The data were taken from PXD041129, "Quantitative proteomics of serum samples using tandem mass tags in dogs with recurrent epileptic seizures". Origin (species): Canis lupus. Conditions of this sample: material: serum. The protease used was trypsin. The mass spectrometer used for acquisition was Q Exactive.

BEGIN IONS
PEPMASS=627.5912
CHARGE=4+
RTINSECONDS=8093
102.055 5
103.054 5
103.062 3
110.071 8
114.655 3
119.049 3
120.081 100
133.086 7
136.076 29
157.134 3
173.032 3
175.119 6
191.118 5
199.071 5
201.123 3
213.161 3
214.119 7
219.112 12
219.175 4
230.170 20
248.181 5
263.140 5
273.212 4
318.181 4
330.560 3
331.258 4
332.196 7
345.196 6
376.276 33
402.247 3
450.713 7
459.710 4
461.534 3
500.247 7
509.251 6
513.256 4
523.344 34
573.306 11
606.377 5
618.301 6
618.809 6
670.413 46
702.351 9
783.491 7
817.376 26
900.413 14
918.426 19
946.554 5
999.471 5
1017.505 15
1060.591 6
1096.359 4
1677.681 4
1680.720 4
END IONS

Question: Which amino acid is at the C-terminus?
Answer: That is lysine (K).

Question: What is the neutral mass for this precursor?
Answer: 2506.336 Da, i.e. (m/z − 1.00728) × 4.

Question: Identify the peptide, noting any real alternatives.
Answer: [TMT6plex]-DLDEDTVFALVNYIFFK[TMT6plex]
How sure: confident, 99%

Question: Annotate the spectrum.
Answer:
imm(F): 120.081
y3: 670.413
y2: 523.344
y1: 376.276
imm(Y): 136.076
b5: 817.376
intact tag: 230.170
b6: 918.426
b7: 1017.505
b6-18: 900.413
int(FA): 219.112
b3: 573.306
b4: 702.351
int(VN): 214.119
int(FAL): 332.196
y4: 783.491
b1: 345.196
y6: 1060.591
imm(E): 102.055
int(FA-28): 191.118
b7-18: 999.471
y5: 946.554
int(VFA): 318.181
int(TV): 201.123
int(LV): 213.161

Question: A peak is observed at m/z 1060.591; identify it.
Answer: The peak at m/z 1060.591 is y6: the last 6 residues (NYIFFK), charge 1+.

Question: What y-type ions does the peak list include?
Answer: y1, y2, y3, y4, y5 and y6.

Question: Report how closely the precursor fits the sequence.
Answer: Error in ppm: -1.8 (calculated m/z 627.5923).

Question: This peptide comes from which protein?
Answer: Serpin family A member 1 (SERPINA1, A0A8P0SPL0), residues 200 to 216; the same sequence is also encoded elsewhere (other genes: 2).